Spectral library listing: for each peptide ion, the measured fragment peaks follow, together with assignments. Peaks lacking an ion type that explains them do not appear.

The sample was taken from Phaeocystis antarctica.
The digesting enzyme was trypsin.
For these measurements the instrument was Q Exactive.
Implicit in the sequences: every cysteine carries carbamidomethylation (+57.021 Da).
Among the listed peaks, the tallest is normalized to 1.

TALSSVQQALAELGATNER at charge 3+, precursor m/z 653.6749
mz:145.097 int:0.120 [a2] / mz:155.081 int:0.120 [b2-H2O] / mz:173.092 int:0.382 [b2] / mz:175.119 int:0.666 [y1] / mz:268.164 int:0.101 [b3-H2O] / mz:519.257 int:0.239 [y4]
mz:590.290 int:0.265 [y5] / mz:647.305 int:1.000 [y6] / mz:760.395 int:0.304 [y7] / mz:815.424 int:0.113 [b8] / mz:889.440 int:0.263 [y8] / mz:960.474 int:0.353 [y9]
Match confidence: secure